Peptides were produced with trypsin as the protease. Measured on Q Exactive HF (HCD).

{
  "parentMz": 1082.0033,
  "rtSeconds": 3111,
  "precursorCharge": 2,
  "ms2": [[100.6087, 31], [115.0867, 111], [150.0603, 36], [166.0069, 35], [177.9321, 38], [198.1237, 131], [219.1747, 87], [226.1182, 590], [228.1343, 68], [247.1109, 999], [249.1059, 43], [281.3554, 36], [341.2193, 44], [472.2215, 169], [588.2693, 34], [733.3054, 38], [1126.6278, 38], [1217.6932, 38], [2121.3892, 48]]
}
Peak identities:
y1 +M 150.06
y2 +P 247.11
y4 +PQ 472.22
b2 +VQ 228.13
b3 +I 341.22
internal PQ-CO 198.12
internal PQ 226.12
Best match: VQIFDTLMDLDDDGIPQPM
Probability correct: 90%
Chemical formula: C94H147N21O33S2
Calculated monoisotopic mass: 2161.9912 Da
Cleavages seen: 5 of 18